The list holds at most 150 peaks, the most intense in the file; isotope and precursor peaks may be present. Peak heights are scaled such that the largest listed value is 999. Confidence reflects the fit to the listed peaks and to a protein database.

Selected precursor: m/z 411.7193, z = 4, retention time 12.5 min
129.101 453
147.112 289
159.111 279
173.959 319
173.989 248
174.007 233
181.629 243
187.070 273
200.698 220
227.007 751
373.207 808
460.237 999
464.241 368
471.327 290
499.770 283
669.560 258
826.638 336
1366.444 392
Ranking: {"KKLGAGEGGEASVSPEK": "good"}
Modified residues: none
Backbone bonds with an ion: 6 of 16
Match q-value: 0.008
Precursor neutral mass: 1642.848 Da
Order not shown by the fragments: L3-E10, S12-V13, P15-E16
Assignments: 129.10 b2(2+) | 147.11 y1 | 187.07 internal GE | 373.21 y3 | 460.24 y4 | 464.24 b10(2+) | 499.77 b11(2+)

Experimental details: Species of origin: Homo sapiens. Recorded for this sample: treatment: empty vector. The enzyme used for digestion was trypsin. Setup: Orbitrap Exploris 480, HCD.